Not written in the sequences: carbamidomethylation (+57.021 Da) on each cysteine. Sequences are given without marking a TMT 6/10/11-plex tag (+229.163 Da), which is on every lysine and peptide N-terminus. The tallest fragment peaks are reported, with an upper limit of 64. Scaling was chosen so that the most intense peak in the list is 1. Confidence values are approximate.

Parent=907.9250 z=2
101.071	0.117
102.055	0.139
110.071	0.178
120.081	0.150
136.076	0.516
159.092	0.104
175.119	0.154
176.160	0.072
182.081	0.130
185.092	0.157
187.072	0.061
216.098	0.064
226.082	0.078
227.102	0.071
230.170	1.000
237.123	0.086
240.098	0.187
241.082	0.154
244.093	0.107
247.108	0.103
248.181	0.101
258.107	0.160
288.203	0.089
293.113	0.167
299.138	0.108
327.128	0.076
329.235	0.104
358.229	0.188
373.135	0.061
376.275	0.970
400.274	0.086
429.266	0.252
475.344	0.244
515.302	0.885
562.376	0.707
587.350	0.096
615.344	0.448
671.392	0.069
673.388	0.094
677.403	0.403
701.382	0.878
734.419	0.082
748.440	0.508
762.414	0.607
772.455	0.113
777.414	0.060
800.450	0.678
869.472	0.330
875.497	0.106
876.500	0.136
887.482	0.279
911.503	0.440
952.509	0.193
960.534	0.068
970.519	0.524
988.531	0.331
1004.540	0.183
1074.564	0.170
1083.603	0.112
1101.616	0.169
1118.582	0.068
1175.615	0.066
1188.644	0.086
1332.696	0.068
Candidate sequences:
1. QAWFIENEEQEY (0.99)
Mods: only the fixed ones
Molecular formula: C80[13C]4H116N17[15N]O27
Theoretical neutral mass: 1813.8362 Da
Matched intensity: 29%
Bonds covered: 8 of 11
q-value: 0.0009
Protein's organism: Homo sapiens
Precursor neutral mass: 1813.835 Da
Fragment assignments: 230.170 cleaved tag; 762.414 b4; 136.076 immonium Y; 615.344 b3; 429.266 b2; 358.229 b1; 1004.540 b6; 293.113 y2-H2O; 120.081 immonium F; 102.055 immonium E; 182.081 y1; 101.071 immonium Q; 875.497 b5; 159.092 immonium W; 587.350 a3; 734.419 a4; 1118.582 b7

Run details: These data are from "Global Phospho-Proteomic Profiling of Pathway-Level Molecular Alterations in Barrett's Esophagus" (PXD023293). Derived from Homo sapiens. The sample: material: esophageal biopsy; multiplexed: Barrett's esophagus, paired adjacent normal and non-Barrett's control biopsies. The digest was prepared with trypsin. Acquisition instrument: Q Exactive HF-X. Note that fragments of known charge are reported as if singly charged.